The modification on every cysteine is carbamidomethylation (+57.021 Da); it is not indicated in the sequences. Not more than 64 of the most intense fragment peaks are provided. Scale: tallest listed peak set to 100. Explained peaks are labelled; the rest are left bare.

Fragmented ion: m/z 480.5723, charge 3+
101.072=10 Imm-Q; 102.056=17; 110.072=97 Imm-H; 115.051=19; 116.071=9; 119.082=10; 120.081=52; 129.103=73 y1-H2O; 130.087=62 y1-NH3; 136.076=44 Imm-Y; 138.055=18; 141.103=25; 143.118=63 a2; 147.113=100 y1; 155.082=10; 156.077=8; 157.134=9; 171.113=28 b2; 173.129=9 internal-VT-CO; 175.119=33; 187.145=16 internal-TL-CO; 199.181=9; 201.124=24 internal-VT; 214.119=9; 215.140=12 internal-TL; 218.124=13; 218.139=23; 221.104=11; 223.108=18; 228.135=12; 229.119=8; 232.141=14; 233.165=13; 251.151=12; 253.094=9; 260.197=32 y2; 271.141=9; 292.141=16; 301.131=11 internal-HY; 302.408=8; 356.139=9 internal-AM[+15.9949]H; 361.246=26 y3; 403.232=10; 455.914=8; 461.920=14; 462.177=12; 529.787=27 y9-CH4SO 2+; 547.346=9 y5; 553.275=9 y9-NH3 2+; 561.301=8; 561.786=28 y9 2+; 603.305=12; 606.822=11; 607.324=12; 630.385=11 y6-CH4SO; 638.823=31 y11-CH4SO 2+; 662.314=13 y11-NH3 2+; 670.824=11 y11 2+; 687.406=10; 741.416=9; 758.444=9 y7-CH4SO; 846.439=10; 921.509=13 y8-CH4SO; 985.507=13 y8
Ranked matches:
  VAM[+15.9949]HYQM[+15.9949]SVTLK - 0.99
Modifications: oxidation on M3 and oxidation on M7
Molecular formula: C62H102N16O19S2
Theoretical neutral mass: 1438.6949 Da
Share of listed intensity explained: 61%
Protein match: Protein jagunal homolog 1 (JAGN1, Q8N5M9)
Position in protein: 23-34
Organism: Homo sapiens
Measured neutral mass: 1438.695 Da
Residues the ladder does not order: Y5-M7, S8-V9

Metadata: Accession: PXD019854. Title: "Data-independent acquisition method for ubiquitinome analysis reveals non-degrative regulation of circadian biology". The sample material stems from Homo sapiens. Experimental condition: strain: U2OS; material: cells; treatment: MG132 (proteasome inhibitor); dose: 10 µM; time: 4 h; medium: DMEM with 10% fetal bovine serum; extract: diGly (K-ε-GG) antibody enrichment; fraction: pool P2. Proteins were cut into peptides with trypsin. Fragmentation was carried out by HCD, with Q Exactive as the instrument.